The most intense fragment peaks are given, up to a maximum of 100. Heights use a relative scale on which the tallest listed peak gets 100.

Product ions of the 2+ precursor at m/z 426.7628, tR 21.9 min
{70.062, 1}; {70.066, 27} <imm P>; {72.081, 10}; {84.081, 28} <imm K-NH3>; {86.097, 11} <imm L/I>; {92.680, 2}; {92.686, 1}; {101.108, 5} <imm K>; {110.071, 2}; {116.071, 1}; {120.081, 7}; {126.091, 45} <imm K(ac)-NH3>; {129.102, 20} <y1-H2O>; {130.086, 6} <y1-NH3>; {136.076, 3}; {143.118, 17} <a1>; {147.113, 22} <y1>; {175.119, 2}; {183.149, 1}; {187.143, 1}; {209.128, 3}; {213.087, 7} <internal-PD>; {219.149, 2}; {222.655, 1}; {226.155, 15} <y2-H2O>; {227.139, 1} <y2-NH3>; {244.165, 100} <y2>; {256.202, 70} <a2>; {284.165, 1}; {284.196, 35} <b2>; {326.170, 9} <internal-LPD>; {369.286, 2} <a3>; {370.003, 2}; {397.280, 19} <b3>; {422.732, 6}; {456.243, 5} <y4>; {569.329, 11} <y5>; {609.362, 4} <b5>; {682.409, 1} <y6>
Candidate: K[Acetyl]ILPDPK, 90%
Modified residues: acetylation on K1
Calculated mass: 851.5117 Da
Precursor error: -0.7 ppm
Intensity explained: 91%
Backbone bonds with an ion: 5 of 6
Order not shown by the fragments: P4-D5

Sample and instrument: The peptides come from proteins digested with trypsin. Peptides were fragmented with HCD.